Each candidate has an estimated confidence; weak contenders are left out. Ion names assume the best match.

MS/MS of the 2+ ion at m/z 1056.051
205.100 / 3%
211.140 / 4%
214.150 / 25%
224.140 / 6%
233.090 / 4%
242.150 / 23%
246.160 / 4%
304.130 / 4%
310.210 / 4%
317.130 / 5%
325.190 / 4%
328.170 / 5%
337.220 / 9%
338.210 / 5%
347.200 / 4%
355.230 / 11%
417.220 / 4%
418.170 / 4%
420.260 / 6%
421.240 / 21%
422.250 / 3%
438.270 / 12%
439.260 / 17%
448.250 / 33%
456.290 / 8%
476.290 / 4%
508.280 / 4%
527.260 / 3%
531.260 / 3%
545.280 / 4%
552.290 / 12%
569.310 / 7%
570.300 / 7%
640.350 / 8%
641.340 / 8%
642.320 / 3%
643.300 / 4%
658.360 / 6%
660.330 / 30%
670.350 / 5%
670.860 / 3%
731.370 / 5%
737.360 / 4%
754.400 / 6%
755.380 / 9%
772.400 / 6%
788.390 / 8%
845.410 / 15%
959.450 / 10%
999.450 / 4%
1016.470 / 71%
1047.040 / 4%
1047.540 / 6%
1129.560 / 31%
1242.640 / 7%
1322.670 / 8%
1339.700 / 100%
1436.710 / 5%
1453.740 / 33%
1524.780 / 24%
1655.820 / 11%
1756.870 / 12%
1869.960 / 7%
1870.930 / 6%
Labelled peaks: y2+ +AR = 246.160, y3+ +T = 347.200, y4+ +T = 448.250, y6+ +PD = 660.330, y7+ +A = 731.370, y8+ +G = 788.390, y9+ +G = 845.410, y10+ +N = 959.450, y11+ +G = 1016.470, y12+ +I = 1129.560, y13+ +I = 1242.640, y14+ +P = 1339.700, y14++ = 670.350, y15+ +N = 1453.740, y16+ +A = 1524.780, y17+ +M = 1655.820, y18+ +T = 1756.870, y19+ +L = 1869.960, b2+ +QI = 242.150, b3+ +L = 355.230, b4+ +T = 456.290, b6+ +MA = 658.360, b7+ +N = 772.400, y6-H2O+ = 642.320, y6-NH3+ = 643.300, y11-NH3+ = 999.450, y14-NH3+ = 1322.670, y15-NH3+ = 1436.710, b2-H2O+ = 224.140, b3-H2O+ = 337.220, b3-NH3+ = 338.210, b4-H2O+ = 438.270, b4-NH3+ = 439.260, b5-H2O+ = 569.310, b5-NH3+ = 570.300, b6-H2O+ = 640.350, b6-NH3+ = 641.340, b7-H2O+ = 754.400, b7-NH3+ = 755.380, precursor-H2O++ = 1047.040, precursor-NH3++ = 1047.540, internal TMA = 304.130, internal MAN = 317.130, internal NPI = 325.190, internal LTMA = 417.220
ID: QILTMANPIIGNGGAPDTTAR
Confidence: 99%
Modified residues: none
Explained intensity: 83%
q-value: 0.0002
Protein's organism: Rattus norvegicus
Measured neutral mass: 2110.087 Da
Peptide ends: one end was not made by the enzyme

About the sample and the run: The specimen is from Rattus norvegicus. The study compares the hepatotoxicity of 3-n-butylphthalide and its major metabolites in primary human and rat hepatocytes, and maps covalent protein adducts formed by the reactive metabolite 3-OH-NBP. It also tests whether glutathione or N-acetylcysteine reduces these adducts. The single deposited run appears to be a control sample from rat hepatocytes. Enzymatic digestion was performed using trypsin. Analysis was carried out on Q Exactive HF-X.